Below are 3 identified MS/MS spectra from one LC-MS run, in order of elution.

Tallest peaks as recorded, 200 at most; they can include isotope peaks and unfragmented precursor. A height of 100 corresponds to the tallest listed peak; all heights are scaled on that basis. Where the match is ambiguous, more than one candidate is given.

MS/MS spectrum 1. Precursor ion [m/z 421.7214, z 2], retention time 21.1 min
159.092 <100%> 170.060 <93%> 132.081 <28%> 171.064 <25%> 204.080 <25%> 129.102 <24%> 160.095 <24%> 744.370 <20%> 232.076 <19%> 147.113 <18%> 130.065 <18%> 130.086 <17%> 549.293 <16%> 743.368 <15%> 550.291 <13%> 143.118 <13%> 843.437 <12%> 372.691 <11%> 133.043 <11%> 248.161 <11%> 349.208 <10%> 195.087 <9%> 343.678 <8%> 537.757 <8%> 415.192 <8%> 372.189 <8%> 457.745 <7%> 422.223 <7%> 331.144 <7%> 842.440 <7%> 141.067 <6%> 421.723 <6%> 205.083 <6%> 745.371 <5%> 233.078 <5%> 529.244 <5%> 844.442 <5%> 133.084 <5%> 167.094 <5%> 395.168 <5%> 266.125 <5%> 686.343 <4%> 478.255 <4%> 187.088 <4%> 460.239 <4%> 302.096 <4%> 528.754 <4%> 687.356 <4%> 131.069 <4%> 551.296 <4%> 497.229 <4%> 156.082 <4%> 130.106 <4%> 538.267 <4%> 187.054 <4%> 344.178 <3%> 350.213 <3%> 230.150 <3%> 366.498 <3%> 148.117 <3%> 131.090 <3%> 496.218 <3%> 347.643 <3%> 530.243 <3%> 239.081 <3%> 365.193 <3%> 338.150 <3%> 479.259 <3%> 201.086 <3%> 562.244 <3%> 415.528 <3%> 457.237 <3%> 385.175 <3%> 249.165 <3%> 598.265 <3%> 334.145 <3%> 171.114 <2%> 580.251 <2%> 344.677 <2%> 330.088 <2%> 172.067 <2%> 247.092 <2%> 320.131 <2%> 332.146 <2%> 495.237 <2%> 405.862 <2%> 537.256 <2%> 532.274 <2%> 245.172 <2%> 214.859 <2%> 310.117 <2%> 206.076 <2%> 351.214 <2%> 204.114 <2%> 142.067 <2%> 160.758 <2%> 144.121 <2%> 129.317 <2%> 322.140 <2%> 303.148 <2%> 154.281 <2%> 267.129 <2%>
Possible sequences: {"VGHAETTK": "very strong, 99%"}
Peak labels:
129.102	a2
147.113	y1
130.086	y1-NH3
549.293	y5
743.368	y7
248.161	y2
349.208	y3
343.678	y6++
372.189	y7++
842.440	precursor
421.723	precursor++
395.168	internal-GHAE
266.125	internal-GHA
686.343	y6
478.255	y4
460.239	y4-H2O
344.178	y6++ isotope
350.213	y3 isotope
230.150	y2-H2O
148.117	y1 isotope
131.090	y1-NH3 isotope
365.193	b4
479.259	y4 isotope
249.165	y2 isotope
344.677	y6++ 2nd isotope
332.146	internal-ETT
267.129	internal-GHA isotope

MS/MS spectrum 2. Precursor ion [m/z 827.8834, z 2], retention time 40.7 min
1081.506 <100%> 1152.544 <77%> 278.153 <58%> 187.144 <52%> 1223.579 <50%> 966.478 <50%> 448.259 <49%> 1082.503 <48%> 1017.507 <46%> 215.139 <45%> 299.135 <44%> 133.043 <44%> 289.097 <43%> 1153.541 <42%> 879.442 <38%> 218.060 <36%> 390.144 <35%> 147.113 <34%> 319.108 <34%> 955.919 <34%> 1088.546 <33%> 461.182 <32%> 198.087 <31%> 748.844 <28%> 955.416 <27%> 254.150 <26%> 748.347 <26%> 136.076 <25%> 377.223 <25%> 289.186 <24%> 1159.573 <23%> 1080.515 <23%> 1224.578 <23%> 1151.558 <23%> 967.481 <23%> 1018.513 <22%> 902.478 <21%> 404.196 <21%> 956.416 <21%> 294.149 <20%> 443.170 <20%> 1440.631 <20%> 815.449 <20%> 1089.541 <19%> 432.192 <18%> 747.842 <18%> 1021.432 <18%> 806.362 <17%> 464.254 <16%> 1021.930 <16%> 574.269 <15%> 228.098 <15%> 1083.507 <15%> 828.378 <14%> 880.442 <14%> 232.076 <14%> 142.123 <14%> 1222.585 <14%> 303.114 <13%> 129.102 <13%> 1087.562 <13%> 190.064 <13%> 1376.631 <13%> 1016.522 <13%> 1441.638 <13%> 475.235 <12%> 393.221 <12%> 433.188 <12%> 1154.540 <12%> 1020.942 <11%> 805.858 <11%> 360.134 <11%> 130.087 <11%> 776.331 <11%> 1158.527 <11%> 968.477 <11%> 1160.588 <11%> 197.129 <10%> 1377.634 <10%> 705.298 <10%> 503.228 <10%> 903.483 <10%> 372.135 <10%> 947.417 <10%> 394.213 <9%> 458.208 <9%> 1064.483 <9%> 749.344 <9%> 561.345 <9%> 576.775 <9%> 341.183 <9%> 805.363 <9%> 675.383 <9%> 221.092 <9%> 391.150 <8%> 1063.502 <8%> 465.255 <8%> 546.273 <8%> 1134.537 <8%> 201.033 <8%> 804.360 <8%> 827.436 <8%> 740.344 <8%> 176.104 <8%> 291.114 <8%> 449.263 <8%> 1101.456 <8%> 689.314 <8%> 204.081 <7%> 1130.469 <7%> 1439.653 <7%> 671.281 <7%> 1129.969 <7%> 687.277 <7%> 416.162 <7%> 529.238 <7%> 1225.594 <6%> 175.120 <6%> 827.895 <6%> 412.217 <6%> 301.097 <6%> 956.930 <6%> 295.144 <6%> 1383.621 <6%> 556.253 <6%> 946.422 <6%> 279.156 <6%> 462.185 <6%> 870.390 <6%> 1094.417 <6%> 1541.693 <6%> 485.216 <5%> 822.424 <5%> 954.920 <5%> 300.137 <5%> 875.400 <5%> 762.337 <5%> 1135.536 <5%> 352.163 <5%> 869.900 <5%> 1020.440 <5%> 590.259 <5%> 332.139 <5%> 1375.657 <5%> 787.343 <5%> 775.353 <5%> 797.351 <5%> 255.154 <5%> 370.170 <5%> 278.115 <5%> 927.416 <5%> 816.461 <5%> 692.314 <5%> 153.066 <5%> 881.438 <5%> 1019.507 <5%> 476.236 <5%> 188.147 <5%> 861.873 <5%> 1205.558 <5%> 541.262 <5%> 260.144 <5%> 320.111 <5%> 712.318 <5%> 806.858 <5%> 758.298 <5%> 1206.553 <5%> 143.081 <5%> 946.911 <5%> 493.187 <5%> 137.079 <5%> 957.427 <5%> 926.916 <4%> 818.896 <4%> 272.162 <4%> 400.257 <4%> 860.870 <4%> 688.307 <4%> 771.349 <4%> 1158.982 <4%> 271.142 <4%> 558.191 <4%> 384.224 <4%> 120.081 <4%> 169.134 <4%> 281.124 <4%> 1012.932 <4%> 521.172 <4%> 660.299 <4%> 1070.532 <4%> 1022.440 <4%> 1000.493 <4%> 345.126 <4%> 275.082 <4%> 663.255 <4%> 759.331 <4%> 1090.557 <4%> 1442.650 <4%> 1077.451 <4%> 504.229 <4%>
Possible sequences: {"ITGC[Carbamidomethyl]AAN[Deamidated]SGM[Oxidation]NIAVMK": "very strong, 99%"}
Peak labels:
1081.506	y10
1152.544	y11
278.153	y2
187.144	a2
1223.579	y12
966.478	y9
448.259	y4
1082.503	y10 isotope
1017.507	y10-CH4SO
215.139	b2
133.043	Imm-C(cam)
289.097	internal-GC[Carbamidomethyl]A
1153.541	y11 isotope
879.442	y8
218.060	internal-GC[Carbamidomethyl]
390.144	internal-TGC[Carbamidomethyl]A
147.113	y1
319.108	internal-TGC[Carbamidomethyl]
1088.546	y11-CH4SO
254.150	b3-H2O
377.223	y3
1159.573	y12-CH4SO
1224.578	y12 isotope
967.481	y9 isotope
1018.513	y10-CH4SO isotope
902.478	y9-CH4SO
404.196	a4
1440.631	y14
815.449	y8-CH4SO
1089.541	y11-CH4SO isotope
432.192	b4
574.269	b6
1083.507	y10 2nd isotope
880.442	y8 isotope
232.076	internal-C[Carbamidomethyl]A
303.114	internal-C[Carbamidomethyl]AA
129.102	y1-H2O
190.064	internal-GC[Carbamidomethyl]-CO
1376.631	y14-CH4SO
1441.638	y14 isotope
475.235	y9-NH3++
1154.540	y11 2nd isotope
360.134	internal-GC[Carbamidomethyl]AA
130.087	y1-NH3
776.331	b8
968.477	y9 2nd isotope
197.129	b2-H2O
1377.634	y14-CH4SO isotope
503.228	b5
903.483	y9-CH4SO isotope
1064.483	y10-NH3
561.345	y5
576.775	y11++
675.383	y6
391.150	internal-TGC[Carbamidomethyl]A isotope
1063.502	y10-H2O
546.273	a6
1134.537	y11-H2O
449.263	y4 isotope
204.081	internal-C[Carbamidomethyl]A-CO
671.281	b7-H2O
301.097	internal-TGC[Carbamidomethyl]-H2O
1383.621	y13
556.253	b6-H2O
279.156	y2 isotope
1094.417	b11
1541.693	y15
485.216	b5-H2O
822.424	y7
762.337	y15-H2O++
1135.536	y11-H2O isotope
255.154	b3-H2O isotope
692.314	y13++
1019.507	y10-CH4SO 2nd isotope
188.147	a2 isotope
1205.558	y12-H2O
541.262	y10++
260.144	y2-H2O
320.111	internal-TGC[Carbamidomethyl] isotope
1206.553	y12-H2O isotope
143.081	internal-AA
272.162	b3
771.349	y15++
1442.650	y14 2nd isotope
504.229	b5 isotope

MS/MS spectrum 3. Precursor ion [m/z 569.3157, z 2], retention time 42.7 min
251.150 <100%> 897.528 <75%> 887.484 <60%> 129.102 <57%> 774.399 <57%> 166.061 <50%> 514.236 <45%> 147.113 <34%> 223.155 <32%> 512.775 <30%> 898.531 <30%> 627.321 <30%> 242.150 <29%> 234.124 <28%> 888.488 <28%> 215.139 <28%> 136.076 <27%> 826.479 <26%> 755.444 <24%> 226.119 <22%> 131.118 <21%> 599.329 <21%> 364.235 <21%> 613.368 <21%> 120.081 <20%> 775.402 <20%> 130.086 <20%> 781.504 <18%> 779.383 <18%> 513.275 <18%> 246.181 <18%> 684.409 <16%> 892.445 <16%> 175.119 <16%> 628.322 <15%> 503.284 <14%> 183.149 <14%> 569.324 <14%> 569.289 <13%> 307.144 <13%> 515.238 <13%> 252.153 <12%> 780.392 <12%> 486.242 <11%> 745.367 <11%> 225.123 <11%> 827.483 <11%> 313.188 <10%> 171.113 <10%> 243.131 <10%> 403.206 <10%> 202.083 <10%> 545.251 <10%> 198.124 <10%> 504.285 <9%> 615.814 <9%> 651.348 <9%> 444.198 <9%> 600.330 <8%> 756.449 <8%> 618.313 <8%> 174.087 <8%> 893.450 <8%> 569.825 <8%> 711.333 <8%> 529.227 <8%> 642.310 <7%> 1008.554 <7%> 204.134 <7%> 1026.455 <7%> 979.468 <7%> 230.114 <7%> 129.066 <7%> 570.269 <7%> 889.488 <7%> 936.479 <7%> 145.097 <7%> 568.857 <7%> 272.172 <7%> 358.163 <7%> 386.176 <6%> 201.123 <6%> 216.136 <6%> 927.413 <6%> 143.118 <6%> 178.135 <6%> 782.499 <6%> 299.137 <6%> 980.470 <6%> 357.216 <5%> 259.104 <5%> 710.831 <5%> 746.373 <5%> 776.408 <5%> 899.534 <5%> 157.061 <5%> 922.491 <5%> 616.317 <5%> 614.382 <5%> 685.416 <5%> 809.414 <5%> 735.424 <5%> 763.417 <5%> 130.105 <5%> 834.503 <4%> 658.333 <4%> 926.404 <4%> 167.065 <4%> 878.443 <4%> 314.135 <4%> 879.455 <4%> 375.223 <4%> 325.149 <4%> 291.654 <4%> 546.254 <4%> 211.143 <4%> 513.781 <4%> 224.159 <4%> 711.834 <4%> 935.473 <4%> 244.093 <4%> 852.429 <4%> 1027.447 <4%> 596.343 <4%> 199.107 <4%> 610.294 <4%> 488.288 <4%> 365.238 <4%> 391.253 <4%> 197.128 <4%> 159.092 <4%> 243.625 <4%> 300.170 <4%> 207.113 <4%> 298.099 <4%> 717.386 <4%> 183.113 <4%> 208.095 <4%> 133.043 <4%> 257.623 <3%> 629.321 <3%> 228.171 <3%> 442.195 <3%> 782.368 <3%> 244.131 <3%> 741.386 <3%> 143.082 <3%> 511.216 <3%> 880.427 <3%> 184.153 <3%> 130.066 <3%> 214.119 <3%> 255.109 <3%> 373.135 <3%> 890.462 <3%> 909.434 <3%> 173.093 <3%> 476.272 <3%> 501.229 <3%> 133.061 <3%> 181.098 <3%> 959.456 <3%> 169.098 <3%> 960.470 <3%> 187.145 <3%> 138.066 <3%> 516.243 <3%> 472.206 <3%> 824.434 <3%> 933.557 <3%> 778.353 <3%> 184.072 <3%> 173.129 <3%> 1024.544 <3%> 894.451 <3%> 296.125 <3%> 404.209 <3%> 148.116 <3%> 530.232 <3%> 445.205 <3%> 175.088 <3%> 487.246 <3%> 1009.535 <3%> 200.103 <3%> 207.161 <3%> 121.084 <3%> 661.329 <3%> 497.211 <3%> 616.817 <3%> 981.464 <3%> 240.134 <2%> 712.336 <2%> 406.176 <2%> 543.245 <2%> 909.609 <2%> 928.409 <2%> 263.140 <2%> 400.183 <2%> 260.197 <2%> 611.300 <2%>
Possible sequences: {"IHIGVDGAEVK": "very strong, 99%"}
Peak labels:
251.150	b2
887.484	y9
129.102	y1-H2O
774.399	y8
147.113	y1
223.155	a2
512.775	y10++
888.488	y9 isotope
364.235	b3
775.402	y8 isotope
130.086	y1-NH3
513.275	y10++ isotope
246.181	y2
892.445	b9
503.284	y5
252.153	b2 isotope
504.285	y5 isotope
618.313	y6
893.450	b9 isotope
889.488	y9 2nd isotope
357.216	y3-H2O
776.408	y8 2nd isotope
763.417	b8
130.105	y1-H2O isotope
375.223	y3
513.781	y10++ 2nd isotope
224.159	a2 isotope
244.093	internal-DGA
365.238	b3 isotope
228.171	y2-H2O
373.135	internal-DGAE
1024.544	y10
894.451	b9 2nd isotope
148.116	y1 isotope

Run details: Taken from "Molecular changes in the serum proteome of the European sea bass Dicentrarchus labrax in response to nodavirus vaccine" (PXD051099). Sample species: Dicentrarchus labrax. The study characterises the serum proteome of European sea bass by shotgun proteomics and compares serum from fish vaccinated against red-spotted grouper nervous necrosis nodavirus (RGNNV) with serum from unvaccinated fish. Proteins were cut into peptides with trypsin. Instrument used: Orbitrap Exploris 480.